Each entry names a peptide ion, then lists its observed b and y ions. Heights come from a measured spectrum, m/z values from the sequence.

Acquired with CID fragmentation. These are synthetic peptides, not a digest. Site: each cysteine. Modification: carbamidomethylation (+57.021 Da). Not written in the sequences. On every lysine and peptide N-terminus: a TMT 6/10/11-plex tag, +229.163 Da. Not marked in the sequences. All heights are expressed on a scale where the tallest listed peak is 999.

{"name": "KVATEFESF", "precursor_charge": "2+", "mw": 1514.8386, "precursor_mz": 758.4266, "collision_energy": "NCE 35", "msms": [[253.118, 45, "y2"], [567.850, 726, "b6²⁺"], [587.428, 318, "b1"], [658.272, 91, "y5"], [675.887, 999, "b8²⁺"], [686.497, 227, "b2"], [759.320, 45, "y6"], [830.357, 45, "y7"], [858.581, 136, "b4"], [987.624, 318, "b5"], [1134.692, 182, "b6"], [1263.735, 136, "b7"]]}

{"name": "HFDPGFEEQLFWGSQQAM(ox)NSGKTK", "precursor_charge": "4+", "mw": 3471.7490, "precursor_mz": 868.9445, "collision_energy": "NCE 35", "msms": [[376.276, 70, "y1"], [413.909, 10, "y7³⁺"], [417.794, 50, "y3²⁺"], [446.305, 180, "y4²⁺"], [477.323, 170, "y2"], [480.274, 20, "y9³⁺"], [489.821, 110, "y5²⁺"], [514.298, 20, "b2"], [530.258, 50, "b7²⁺"], [546.843, 110, "y6²⁺"], [570.978, 30, "y12³⁺"], [594.780, 60, "b8²⁺"], [620.360, 170, "y7²⁺"], [629.324, 220, "b3"], [633.005, 190, "y13³⁺"], [655.879, 200, "y8²⁺"], [658.809, 659, "b9²⁺"], [682.028, 150, "y14³⁺"], [715.351, 999, "b10²⁺"], [719.908, 400, "y9²⁺"], [726.377, 10, "b4"], [762.409, 30, "y16³⁺"], [783.399, 30, "b5"], [783.937, 170, "y10²⁺"], [788.885, 559, "b11²⁺"], [805.423, 40, "y17³⁺"], [827.453, 360, "y11²⁺"], [848.437, 100, "y18³⁺"], [855.964, 839, "y12²⁺"], [881.925, 190, "b12²⁺"], [897.460, 10, "y19³⁺"], [910.436, 190, "b13²⁺"], [916.467, 40, "y20³⁺"], [930.467, 60, "b6"], [949.004, 609, "y13²⁺"], [953.952, 90, "b14²⁺"], [987.160, 20, "y22³⁺"], [999.485, 470, "b22³⁺"], [1017.981, 110, "b15²⁺"], [1022.538, 330, "y14²⁺"], [1033.167, 210, "b23³⁺"], [1059.510, 40, "b7"], [1079.080, 120, "y15²⁺"], [1082.010, 300, "b16²⁺"], [1117.529, 170, "b17²⁺"], [1143.109, 30, "y16²⁺"], [1188.552, 20, "b8"], [1191.047, 130, "b18²⁺"], [1207.631, 40, "y17²⁺"], [1248.068, 80, "b19²⁺"], [1291.584, 180, "b20²⁺"], [1316.611, 30, "b9"], [1320.095, 70, "b21²⁺"], [1429.695, 60, "b10"], [1576.763, 60, "b11"]]}

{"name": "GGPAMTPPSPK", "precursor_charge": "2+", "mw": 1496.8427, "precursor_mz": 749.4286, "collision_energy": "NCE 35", "msms": [[287.192, 60, "b1"], [344.213, 130, "b2"], [376.276, 220, "y1"], [377.737, 50, "y5²⁺"], [441.266, 30, "b3"], [473.328, 949, "y2"], [512.303, 290, "b4"], [560.361, 320, "y3"], [643.344, 999, "b5"], [657.413, 320, "y4"], [744.391, 20, "b6"], [754.466, 879, "y5"], [841.444, 20, "b7"], [855.514, 380, "y6"], [986.554, 80, "y7"], [1025.529, 300, "b9"], [1057.591, 20, "y8"], [1154.644, 90, "y9"], [1211.666, 40, "y10"]]}

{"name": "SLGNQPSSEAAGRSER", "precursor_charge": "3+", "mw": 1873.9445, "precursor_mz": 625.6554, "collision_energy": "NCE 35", "msms": [[302.662, 10, "y5²⁺"], [304.162, 20, "y2"], [317.202, 80, "b1"], [338.180, 20, "y6²⁺"], [373.699, 200, "y7²⁺"], [391.194, 70, "y3"], [430.286, 140, "b2"], [438.220, 10, "y8²⁺"], [481.736, 30, "y9²⁺"], [487.308, 120, "b3"], [525.252, 20, "y10²⁺"], [547.295, 40, "y4"], [573.779, 170, "y11²⁺"], [601.351, 180, "b4"], [604.316, 100, "y5"], [637.808, 20, "y12²⁺"], [675.353, 20, "y6"], [694.829, 30, "y13²⁺"], [723.340, 150, "y14²⁺"], [729.409, 569, "b5"], [742.886, 120, "b13²⁺"], [746.390, 30, "y7"], [779.882, 80, "y15²⁺"], [786.402, 50, "b14²⁺"], [850.924, 999, "b15²⁺"], [875.433, 20, "y8"], [913.494, 30, "b7"], [962.465, 10, "y9"], [1000.526, 20, "b8"], [1129.569, 150, "b9"], [1146.550, 20, "y11"], [1271.643, 10, "b11"]]}

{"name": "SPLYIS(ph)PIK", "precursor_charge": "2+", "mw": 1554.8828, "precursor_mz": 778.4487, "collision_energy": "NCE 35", "msms": [[317.202, 160, "b1"], [376.276, 420, "y1"], [377.209, 110, "y4²⁺"], [414.255, 20, "b2"], [489.360, 90, "y2"], [515.283, 110, "y6²⁺"], [527.339, 90, "b3"], [571.825, 160, "y7²⁺"], [586.413, 999, "y3"], [620.351, 50, "y8²⁺"], [690.402, 260, "b4"], [753.411, 250, "y4"], [803.486, 180, "b5"], [866.495, 60, "y5"], [970.485, 50, "b6"], [1029.558, 50, "y6"], [1067.538, 20, "b7"], [1142.642, 100, "y7"], [1180.622, 120, "b8"], [1239.695, 80, "y8"]]}

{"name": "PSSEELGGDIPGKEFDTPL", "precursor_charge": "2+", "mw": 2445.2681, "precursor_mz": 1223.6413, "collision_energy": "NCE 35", "msms": [[630.330, 40, "b4"], [730.895, 10, "y11²⁺"], [759.372, 90, "b5"], [844.459, 10, "y14²⁺"], [863.475, 40, "b13²⁺"], [872.456, 70, "b6"], [927.996, 80, "b14²⁺"], [929.478, 50, "b7"], [986.499, 40, "b8"], [1001.530, 60, "b15²⁺"], [1017.017, 80, "y17²⁺"], [1059.044, 999, "b16²⁺"], [1060.533, 20, "y18²⁺"], [1078.598, 20, "y7"], [1101.526, 559, "b9"], [1109.568, 230, "b17²⁺"], [1135.620, 30, "y8"], [1158.094, 10, "b18²⁺"], [1214.610, 20, "b10"], [1232.672, 80, "y9"], [1345.756, 150, "y10"], [1460.783, 10, "y11"], [1517.805, 20, "y12"], [1574.826, 30, "y13"], [1687.910, 20, "y14"]]}

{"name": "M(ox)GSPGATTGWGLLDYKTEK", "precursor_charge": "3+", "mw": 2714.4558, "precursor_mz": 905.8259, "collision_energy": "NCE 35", "msms": [[376.276, 91, "y1"], [563.847, 999, "y5²⁺"], [855.995, 91, "y10²⁺"], [1098.109, 363, "y16²⁺"], [1170.136, 182, "y18²⁺"], [1241.714, 91, "y6"], [1248.588, 272, "b11"], [1589.783, 91, "b14"]]}

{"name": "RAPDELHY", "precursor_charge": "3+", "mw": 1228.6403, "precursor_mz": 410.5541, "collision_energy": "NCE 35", "msms": [[182.081, 190, "y1"], [193.639, 20, "b1²⁺"], [229.158, 20, "b2²⁺"], [319.140, 70, "y2"], [335.198, 370, "b4²⁺"], [338.650, 20, "y5²⁺"], [386.271, 40, "b1"], [387.177, 40, "y6²⁺"], [399.719, 270, "b5²⁺"], [432.224, 30, "y3"], [456.261, 519, "b6²⁺"], [457.308, 270, "b2"], [524.790, 999, "b7²⁺"], [561.267, 50, "y4"], [669.388, 20, "b4"], [676.294, 10, "y5"], [798.431, 10, "b5"], [911.515, 30, "b6"]]}

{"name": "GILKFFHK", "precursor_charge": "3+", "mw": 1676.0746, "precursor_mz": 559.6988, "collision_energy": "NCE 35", "msms": [[287.192, 91, "b1"], [376.276, 999, "y1"], [400.276, 182, "b2"], [435.812, 545, "b4²⁺"], [509.347, 726, "b5²⁺"], [513.360, 818, "b3"], [582.868, 636, "y5²⁺"], [639.410, 272, "y6²⁺"], [651.410, 545, "b7²⁺"], [660.403, 726, "y3"], [695.952, 91, "y7²⁺"], [807.471, 182, "y4"]]}

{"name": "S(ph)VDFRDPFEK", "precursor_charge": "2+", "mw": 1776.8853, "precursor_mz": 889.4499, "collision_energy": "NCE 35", "msms": [[376.276, 220, "y1"], [397.169, 20, "b1"], [505.318, 30, "y2"], [563.760, 10, "b7²⁺"], [584.322, 200, "y7²⁺"], [611.264, 180, "b3"], [641.835, 10, "y8²⁺"], [652.387, 20, "y3"], [691.369, 60, "y9²⁺"], [701.816, 360, "b9²⁺"], [749.440, 999, "y4"], [758.332, 110, "b4"], [864.466, 110, "y5"], [914.433, 60, "b5"], [1020.568, 40, "y6"], [1029.460, 380, "b6"], [1167.636, 470, "y7"], [1282.663, 50, "y8"], [1381.731, 30, "y9"], [1402.624, 60, "b9"]]}

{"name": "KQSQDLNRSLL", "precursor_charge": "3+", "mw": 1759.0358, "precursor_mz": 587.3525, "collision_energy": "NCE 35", "msms": [[294.218, 59, "b1²⁺"], [358.227, 73, "y6²⁺"], [401.763, 88, "b3²⁺"], [465.792, 103, "b4²⁺"], [479.769, 29, "y8²⁺"], [488.319, 88, "y4"], [523.285, 999, "y9²⁺"], [579.848, 44, "b6²⁺"], [602.362, 73, "y5"], [636.869, 147, "b7²⁺"], [714.920, 15, "b8²⁺"], [715.487, 558, "b2"], [758.436, 29, "b9²⁺"], [802.519, 823, "b3"], [814.978, 15, "b10²⁺"], [830.473, 73, "y7"], [958.532, 29, "y8"], [1045.564, 59, "y9"], [1173.622, 29, "y10"]]}

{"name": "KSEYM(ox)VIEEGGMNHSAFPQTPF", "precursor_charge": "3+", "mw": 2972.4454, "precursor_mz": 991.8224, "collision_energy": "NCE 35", "msms": [[364.187, 20, "y3"], [557.304, 10, "b5²⁺"], [589.298, 130, "y5"], [606.839, 20, "b6²⁺"], [663.381, 30, "b7²⁺"], [695.814, 10, "y13²⁺"], [727.902, 20, "b8²⁺"], [736.366, 40, "y6"], [760.335, 10, "y14²⁺"], [792.423, 30, "b9²⁺"], [820.934, 20, "b10²⁺"], [849.445, 30, "b11²⁺"], [894.436, 20, "y8"], [914.965, 20, "b12²⁺"], [930.933, 20, "y17²⁺"], [1040.516, 40, "b14²⁺"], [1084.032, 20, "b15²⁺"], [1119.550, 170, "b16²⁺"], [1193.085, 619, "b17²⁺"], [1194.020, 999, "y21²⁺"], [1241.611, 20, "b18²⁺"], [1305.640, 150, "b19²⁺"], [1325.754, 20, "b7"], [1333.599, 30, "y12"], [1356.164, 280, "b20²⁺"], [1390.621, 10, "y13"]]}